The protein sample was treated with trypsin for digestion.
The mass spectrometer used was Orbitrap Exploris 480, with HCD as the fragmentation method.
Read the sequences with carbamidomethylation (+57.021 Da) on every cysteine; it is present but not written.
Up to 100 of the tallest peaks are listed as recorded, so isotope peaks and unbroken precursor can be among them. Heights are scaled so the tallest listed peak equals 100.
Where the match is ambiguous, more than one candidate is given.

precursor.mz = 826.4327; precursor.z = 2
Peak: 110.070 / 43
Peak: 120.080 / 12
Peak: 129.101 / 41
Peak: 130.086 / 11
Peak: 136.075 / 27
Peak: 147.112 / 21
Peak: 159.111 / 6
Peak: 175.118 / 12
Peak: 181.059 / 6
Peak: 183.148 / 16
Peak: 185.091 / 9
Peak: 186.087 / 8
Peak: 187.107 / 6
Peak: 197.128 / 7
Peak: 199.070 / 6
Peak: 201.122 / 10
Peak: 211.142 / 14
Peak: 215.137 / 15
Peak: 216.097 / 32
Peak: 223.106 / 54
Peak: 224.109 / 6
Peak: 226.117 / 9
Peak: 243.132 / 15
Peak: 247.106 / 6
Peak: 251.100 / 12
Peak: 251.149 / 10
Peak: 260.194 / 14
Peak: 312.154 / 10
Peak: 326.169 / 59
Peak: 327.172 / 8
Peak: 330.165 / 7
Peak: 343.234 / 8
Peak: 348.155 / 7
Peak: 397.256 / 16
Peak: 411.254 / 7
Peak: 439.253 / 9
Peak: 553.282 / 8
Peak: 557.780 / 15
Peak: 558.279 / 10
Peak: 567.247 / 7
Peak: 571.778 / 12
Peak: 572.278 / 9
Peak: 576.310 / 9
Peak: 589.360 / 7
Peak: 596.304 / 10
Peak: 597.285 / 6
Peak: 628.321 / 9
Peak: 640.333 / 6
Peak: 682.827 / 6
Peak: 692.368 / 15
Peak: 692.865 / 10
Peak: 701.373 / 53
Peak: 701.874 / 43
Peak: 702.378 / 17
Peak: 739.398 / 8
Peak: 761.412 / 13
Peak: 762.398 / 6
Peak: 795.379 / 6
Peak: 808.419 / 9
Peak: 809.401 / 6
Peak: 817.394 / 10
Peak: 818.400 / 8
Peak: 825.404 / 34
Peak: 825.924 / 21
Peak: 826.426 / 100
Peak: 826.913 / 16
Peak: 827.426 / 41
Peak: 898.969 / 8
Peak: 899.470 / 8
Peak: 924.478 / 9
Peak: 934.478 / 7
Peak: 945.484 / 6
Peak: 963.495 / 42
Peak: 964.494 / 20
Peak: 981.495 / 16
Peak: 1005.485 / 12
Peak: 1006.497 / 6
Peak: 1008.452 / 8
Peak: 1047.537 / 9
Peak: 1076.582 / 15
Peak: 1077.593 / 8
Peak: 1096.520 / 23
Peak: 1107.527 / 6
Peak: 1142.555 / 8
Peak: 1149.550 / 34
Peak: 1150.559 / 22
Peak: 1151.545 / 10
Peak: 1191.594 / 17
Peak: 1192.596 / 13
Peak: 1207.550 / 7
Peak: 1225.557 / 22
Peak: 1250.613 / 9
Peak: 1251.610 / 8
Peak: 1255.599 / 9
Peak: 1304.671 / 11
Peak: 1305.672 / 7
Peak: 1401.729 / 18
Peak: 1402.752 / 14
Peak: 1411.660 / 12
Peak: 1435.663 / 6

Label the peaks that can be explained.
H immonium at 110.070, y1-H2O at 129.101, y1-NH3 at 130.086, Y immonium at 136.075, y1 at 147.112, a2 at 223.106, a2 13C at 224.109, b2 at 251.100, y2 at 260.194, int. PLD at 326.169, int. PLD 13C at 327.172, b3 at 348.155, y3 at 397.256, int. PLDI at 439.253, int. PLDIH at 576.310, y10^2 at 596.304, y5 at 640.333, y12-H2O^2 at 692.368, y12-H2O^2 13C at 692.865, y12^2 at 701.373, y12^2 13C at 701.874, y12^2 13C2 at 702.378, y6 at 739.398, y7-H2O at 808.419, y7-NH3 at 809.401, y8-H2O at 945.484, y8 at 963.495, y8 13C at 964.494, y9 at 1076.582, y9 13C at 1077.593, y10 at 1191.594, y10 13C at 1192.596, b11 at 1255.599, y11 at 1304.671, y11 13C at 1305.672, y12 at 1401.729

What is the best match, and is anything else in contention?
* SYPLDIHSVQDHLK | 90%

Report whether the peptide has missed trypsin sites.
Zero missed sites.

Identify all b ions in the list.
b2, b3 and b11.

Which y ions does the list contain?
y1, y2, y3, y5, y6, y8, y9, y10, y11 and y12.